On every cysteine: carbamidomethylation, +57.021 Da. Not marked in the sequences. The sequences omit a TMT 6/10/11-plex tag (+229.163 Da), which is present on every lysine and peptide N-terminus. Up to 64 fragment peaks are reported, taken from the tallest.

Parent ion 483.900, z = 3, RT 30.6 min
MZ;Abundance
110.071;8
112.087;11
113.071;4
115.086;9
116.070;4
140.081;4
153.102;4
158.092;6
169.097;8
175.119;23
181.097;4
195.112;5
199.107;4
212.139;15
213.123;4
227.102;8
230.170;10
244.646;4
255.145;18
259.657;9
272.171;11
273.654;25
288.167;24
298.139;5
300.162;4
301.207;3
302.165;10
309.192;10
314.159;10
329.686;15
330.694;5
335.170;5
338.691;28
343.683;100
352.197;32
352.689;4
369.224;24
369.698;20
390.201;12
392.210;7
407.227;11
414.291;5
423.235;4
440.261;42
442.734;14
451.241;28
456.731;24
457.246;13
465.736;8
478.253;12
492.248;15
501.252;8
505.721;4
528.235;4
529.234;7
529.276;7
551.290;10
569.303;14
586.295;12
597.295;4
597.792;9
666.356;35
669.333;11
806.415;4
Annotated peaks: imm(R-NH3) (112.087), y(1)-NH3 (158.092), AP internal (169.097), y(1) (175.119), PP internal (195.112), PE-CO internal (199.107), PE internal (227.102), intact tag (230.170), y(2)-NH3 (255.145), y(2) (272.171), b(2)²⁺ (273.654), PEA internal (298.139), b(3)²⁺ (302.165), b(4)-H3PO4²⁺ (343.683), y(3)-NH3 (352.197), y(3) (369.224), b(1) (390.201), b(5)-H3PO4²⁺ (392.210), y(4)-NH3 (423.235), y(4) (440.261), precursor-H3PO4³⁺ (451.241), b(6)-H3PO4²⁺ (456.731), b(7)-H3PO4²⁺ (492.248), b(6)²⁺ (505.721), b(2)-NH3 (529.276), y(5)-H2O (551.290), y(5) (569.303), b(3)-NH3 (586.295), y(6) (666.356), y(8)-H3PO4 (806.415)
First choice: CRGT[Phospho]PEAPPR 0.99
Bond coverage: 9 of 9; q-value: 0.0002; Protein: EH domain-binding protein 1-like protein 1 (EHBP1L1, Q8N3D4); Order not fixed by the main ion series: none

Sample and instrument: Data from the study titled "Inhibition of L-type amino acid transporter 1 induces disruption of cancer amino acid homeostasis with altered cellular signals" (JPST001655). The sample was sourced from Homo sapiens. Experimental condition: material: biliary tract cancer cells; strain: KKU-100; time: 30 min; extract: Fe(III)-IMAC phosphopeptide enrichment. The digesting enzyme was trypsin. Analysis was carried out on Q Exactive.